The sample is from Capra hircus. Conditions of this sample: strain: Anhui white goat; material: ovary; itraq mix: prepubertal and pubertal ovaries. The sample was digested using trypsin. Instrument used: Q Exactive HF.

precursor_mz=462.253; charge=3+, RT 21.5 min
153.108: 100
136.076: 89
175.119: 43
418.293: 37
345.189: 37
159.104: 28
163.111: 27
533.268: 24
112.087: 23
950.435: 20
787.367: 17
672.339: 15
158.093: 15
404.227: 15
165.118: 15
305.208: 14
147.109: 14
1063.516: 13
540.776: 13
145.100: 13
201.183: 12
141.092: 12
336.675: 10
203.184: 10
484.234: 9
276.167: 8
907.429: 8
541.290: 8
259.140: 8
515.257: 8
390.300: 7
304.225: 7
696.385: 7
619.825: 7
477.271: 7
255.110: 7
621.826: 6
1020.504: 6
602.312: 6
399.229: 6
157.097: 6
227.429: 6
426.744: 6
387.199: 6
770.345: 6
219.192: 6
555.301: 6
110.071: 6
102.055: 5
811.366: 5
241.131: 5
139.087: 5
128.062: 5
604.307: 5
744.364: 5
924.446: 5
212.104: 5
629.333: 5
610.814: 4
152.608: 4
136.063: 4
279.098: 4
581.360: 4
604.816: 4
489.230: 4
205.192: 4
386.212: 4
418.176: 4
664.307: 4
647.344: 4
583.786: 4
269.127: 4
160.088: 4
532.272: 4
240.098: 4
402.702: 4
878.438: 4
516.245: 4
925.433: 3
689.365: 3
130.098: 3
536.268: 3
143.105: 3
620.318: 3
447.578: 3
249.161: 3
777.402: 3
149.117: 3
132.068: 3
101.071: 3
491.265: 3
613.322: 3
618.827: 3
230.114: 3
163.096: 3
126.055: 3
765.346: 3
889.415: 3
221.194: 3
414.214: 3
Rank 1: (itraq8)-IYDREQTR (almost certain)
Chemical formula: C52[13C]7H97N18[15N]O19
Calculated mass: 1383.7413 Da
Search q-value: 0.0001
Precursor neutral mass: 1383.737 Da
Order not shown by the fragments: none
Marked peaks: {"101.071": "immonium Q", "102.055": "immonium E", "112.087": "immonium R-NH3", "136.076": "immonium Y", "158.093": "y1-NH3", "175.119": "y1", "212.104": "internal QT-H2O", "230.114": "internal QT", "259.140": "y2-NH3", "276.167": "y2", "279.098": "internal YD", "336.675": "y5-NH3^2", "345.189": "y5^2", "386.212": "y3-H2O", "387.199": "y3-NH3", "390.300": "a1", "402.702": "y6^2", "404.227": "y3", "418.293": "b1", "426.744": "b4^2", "484.234": "y7^2", "491.265": "b5^2", "515.257": "y4-H2O", "516.245": "y4-NH3", "533.268": "y4", "555.301": "b6^2", "581.360": "b2", "672.339": "y5-NH3", "689.365": "y5", "696.385": "b3", "787.367": "y6-NH3", "950.435": "y7-NH3"}